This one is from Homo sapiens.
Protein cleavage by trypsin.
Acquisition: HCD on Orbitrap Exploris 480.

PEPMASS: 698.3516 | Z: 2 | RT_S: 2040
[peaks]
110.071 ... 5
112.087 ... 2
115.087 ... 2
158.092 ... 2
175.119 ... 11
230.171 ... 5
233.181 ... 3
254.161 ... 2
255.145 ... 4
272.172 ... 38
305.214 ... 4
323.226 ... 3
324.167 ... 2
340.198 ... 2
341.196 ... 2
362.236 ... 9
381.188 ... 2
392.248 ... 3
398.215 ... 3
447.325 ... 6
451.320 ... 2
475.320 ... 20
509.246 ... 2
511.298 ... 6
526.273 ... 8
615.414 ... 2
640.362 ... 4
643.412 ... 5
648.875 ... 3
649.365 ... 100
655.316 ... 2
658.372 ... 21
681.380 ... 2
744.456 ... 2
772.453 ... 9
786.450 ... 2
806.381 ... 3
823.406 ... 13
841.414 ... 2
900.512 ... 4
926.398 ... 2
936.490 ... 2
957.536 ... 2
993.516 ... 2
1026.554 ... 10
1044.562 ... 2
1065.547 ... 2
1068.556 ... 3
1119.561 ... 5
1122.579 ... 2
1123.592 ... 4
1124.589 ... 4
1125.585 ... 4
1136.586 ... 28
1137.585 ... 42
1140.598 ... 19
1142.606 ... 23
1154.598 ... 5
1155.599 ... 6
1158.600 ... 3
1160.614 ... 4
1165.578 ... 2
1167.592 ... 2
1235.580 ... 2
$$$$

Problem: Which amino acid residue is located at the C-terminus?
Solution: Arginine (R).

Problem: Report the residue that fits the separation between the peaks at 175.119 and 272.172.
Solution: Gap: 97.053 | Match: proline (P) | Residue mass: 97.053

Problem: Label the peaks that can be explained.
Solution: 112.087 imm R-NH3 | 158.092 y1-NH3+ | 175.119 y1+ | 254.161 y2-H2O+ | 255.145 y2-NH3+ | 272.172 y2+ | 305.214 cleaved tag | 341.196 y3-H3PO4+ | 362.236 b1+ | 398.215 y4-H3PO4+ | 447.325 a2+ | 475.320 b2+ | 526.273 y5-H3PO4+ | 615.414 a4+ | 643.412 b4+ | 649.365 precursor-H3PO4++ | 655.316 y6-H3PO4+ | 744.456 a5+ | 772.453 b5+ | 823.406 y8-H3PO4+ | 900.512 b6+ | 936.490 y9-H3PO4+ | 957.536 b7+ | 1026.554 b8-H3PO4+

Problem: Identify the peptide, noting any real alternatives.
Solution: [+304.2071]-GLPAEQGS[+79.9663]PR, 99%

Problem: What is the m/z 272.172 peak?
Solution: The annotation at m/z 272.172 is y2+, which stands for the last 2 residues (PR), charge 1+.

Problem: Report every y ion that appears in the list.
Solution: y1 and y2.

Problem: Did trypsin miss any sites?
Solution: Count: 0.